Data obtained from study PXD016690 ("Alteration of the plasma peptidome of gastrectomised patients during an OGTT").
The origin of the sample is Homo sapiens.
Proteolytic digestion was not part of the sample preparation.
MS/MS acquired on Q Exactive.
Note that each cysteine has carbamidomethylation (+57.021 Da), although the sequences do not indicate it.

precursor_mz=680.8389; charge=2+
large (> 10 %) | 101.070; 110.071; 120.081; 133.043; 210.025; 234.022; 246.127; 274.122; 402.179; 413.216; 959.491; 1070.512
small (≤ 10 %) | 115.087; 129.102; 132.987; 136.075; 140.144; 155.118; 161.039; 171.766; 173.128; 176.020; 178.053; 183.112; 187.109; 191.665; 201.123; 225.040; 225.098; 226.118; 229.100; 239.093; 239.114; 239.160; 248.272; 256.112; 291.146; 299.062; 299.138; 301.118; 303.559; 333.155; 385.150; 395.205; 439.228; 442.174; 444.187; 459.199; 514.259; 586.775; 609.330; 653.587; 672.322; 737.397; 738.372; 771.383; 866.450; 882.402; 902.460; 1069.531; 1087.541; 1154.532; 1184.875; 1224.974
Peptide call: CLQGFQLTHSLG (very strong, 99%)
Modified residues: only the fixed ones | Molecular formula: C59H93N17O18S | Precursor mass error: +2.0 ppm | Matched intensity: 74% | Bonds covered: 6 of 11
Fragment ions: 413.216 = y4, 514.259 = y5 +T, 902.460 = y8 +FQL, 959.491 = y9 +G, 1087.541 = y10 +Q, 274.122 = b2 +CL, 402.179 = b3 +Q, 459.199 = b4 +G, 586.775 = b10(2+), 395.205 = y4-18, 609.330 = y6-18, 737.397 = y7-18, 738.372 = y7-17, 1069.531 = y10-18, 1070.512 = y10-17, 256.112 = b2-18, 385.150 = b3-17, 442.174 = b4-17, 1154.532 = b10-18, 133.043 = a1, 246.127 = a2, 672.322 = parent-17(2+), 173.128 = int(SL-28), 183.112 = int(SL-18), 201.123 = int(SL), 225.098 = int(HS), 239.114 = int(TH), 333.155 = int(QGF), 439.228 = int(LTHS), 101.070 = imm. Q, 110.071 = imm. H, 120.081 = imm. F